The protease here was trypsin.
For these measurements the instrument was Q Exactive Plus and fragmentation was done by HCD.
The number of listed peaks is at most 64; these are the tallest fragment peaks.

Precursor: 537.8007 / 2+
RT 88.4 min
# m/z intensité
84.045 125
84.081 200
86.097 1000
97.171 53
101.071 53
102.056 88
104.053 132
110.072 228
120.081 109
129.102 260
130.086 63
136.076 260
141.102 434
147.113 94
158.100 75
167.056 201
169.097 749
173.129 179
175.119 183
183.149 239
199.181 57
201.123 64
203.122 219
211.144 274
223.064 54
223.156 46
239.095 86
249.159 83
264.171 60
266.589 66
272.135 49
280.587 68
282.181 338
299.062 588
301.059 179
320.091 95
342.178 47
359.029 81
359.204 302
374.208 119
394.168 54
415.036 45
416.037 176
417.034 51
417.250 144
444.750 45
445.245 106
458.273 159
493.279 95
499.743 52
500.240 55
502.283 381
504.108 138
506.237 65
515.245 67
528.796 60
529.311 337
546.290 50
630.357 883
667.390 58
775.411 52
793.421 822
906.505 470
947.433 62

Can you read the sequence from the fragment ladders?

The precursor's neutral mass is 1073.587 Da, given m/z 537.8007 and charge 2+.

y-ion series, C-terminus onward, starting at 19.018 (water plus a proton):
y1 175.119: +156.101 = R
y3 359.204: +184.085 = possibly P + S (order not shown)
y4 458.273: +99.069 = V
y5 529.311: +71.038 = A
y6 630.357: +101.046 = T
y7 793.421: +163.064 = Y
y8 906.505: +113.084 = L/I
Final y -> MH+: 168.09 = possibly A + P (order not shown)

From the N-terminus, the b series, with one proton (1.007) as its origin:
b2 169.097: +168.090 = possibly A + P (order not shown)
b3 282.181: +113.084 = L/I
b4 445.245: +163.064 = Y
b5 546.290: +101.045 = T

Putting the steps together: {168.090}LYTAV{184.085}R. This is not a full sequence. Mass does not tell L from I, so L stands for either.

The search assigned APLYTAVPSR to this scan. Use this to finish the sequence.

AP accounts for the 168.090 gap (calc. 168.090).
PS accounts for the 184.085 gap (calc. 184.085).
The whole peptide comes to 1073.587 Da, against 1073.587 measured.

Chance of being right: 0.99
Ion assignments: immonium L/I = 86.097, y6 = 630.357, y7 = 793.421, b2 = 169.097, y8 = 906.505, a2 = 141.102, y9 2+ = 502.283, b3 = 282.181, y5 = 529.311, y3 = 359.204, int PL = 211.144, immonium Y = 136.076, int PL-CO = 183.149, y1 = 175.119, y4 = 458.273, a4 = 417.250, int PLY = 374.208, b4 = 445.245, y9-H2O 2+ = 493.279, b3-H2O = 264.171, prec-H2O 2+ = 528.796, y7-H2O = 775.411, b5 = 546.290, y3-NH3 = 342.178, y8-H2O 2+ = 444.750